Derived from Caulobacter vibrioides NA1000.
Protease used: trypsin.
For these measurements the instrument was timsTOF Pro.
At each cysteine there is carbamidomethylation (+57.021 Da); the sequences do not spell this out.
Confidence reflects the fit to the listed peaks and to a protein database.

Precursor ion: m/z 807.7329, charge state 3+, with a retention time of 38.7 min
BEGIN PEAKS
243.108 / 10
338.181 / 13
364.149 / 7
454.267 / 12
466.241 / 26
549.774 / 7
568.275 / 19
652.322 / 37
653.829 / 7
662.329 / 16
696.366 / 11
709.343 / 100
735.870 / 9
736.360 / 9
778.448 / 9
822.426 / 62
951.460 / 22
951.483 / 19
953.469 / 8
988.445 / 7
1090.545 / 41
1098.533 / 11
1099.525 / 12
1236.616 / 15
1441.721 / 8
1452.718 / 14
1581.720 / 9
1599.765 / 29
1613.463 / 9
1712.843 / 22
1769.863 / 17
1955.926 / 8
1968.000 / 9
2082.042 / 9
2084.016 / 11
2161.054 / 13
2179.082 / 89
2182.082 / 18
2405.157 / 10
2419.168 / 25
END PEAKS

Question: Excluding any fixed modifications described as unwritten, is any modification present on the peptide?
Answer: No, none to report.

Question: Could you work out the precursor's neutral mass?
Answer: That works out to 2420.177 Da: (m/z − 1.00728) × 3.

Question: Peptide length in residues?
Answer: 21 residues long.

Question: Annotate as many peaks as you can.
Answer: 338.181 y_2 | 466.241 y_3 | 652.322 y_4 | 709.343 y_5 | 822.426 y_6 | 951.460 y_7 | 1098.533 y_8 | 549.774 y_8++ | 2082.042 y_17 | 2179.082 y_18 | 243.108 b_3 | 568.275 b_6 | 696.366 b_7 | 1236.616 b_12 | 662.329 b_13++ | 735.870 b_14++ | 1599.765 b_15 | 1712.843 b_16 | 1769.863 b_17 | 1955.926 b_18 | 2084.016 b_19 | 2161.054 y_18-H2O | 653.829 b_13-NH3++ | 1452.718 b_14-H2O | 364.149 internal SFE | 454.267 internal PDLK

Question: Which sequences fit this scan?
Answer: AGNPDLKPQVTDSFELGWQYR, firm, 99%